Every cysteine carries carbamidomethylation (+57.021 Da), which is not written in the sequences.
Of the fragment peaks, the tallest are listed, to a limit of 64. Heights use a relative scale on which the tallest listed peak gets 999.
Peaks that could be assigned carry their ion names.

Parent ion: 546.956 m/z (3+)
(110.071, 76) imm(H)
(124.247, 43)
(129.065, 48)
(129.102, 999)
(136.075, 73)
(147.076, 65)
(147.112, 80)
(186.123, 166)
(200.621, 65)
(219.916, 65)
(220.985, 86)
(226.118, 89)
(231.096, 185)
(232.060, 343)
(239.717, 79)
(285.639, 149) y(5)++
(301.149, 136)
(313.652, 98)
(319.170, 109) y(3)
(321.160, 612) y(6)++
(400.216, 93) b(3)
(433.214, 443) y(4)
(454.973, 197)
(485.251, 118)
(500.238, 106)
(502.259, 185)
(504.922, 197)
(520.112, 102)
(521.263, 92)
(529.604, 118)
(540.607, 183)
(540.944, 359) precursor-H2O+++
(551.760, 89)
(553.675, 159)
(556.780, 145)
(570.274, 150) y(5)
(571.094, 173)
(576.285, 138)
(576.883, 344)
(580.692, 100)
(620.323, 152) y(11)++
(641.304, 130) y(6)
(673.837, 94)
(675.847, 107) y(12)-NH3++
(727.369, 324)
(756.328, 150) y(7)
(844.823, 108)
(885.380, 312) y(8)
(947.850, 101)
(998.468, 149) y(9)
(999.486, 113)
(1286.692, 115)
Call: [+43.0058]-EVKKIIEDAHNSGR (99%)
Calculated mass: 1637.8485 Da; Intensity explained: 34%; Cleavages seen: 8 of 13; Source protein: Ethanolamine-phosphate phospho-lyase (ETNPPL, Q8TBG4); Taxon: Homo sapiens; Neutral mass: 1637.846 Da; Stretches of unproven order: E1-K3, K4-I5, S12-R14

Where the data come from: Taxon: Homo sapiens. Method used for fragmentation: HCD.